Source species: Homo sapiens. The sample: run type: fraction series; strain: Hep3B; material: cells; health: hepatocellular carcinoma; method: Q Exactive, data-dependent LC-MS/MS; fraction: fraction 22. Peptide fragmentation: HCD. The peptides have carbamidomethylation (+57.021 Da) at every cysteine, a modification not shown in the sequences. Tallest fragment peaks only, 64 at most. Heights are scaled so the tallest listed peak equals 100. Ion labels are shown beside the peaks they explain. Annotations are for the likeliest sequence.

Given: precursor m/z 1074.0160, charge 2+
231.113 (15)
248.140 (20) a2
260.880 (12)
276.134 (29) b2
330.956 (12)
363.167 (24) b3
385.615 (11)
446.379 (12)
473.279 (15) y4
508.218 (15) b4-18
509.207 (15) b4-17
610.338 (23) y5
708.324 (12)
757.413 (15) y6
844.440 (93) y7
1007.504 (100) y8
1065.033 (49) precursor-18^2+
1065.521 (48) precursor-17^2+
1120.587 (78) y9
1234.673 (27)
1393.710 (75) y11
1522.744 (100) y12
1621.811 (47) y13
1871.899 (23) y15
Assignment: QFSYVECLLYSFHQLGR
P(correct): 90%
Competing matches: none close
PTMs: only the fixed ones | Formula: C99H143N25O27S | Calculated monoisotopic mass: 2146.0306 Da | Source protein: Apoptosis inhibitor 5 (API5, Q9BZZ5) | Order not shown by the fragments: Q1-F2, C7-L8, Q14-R17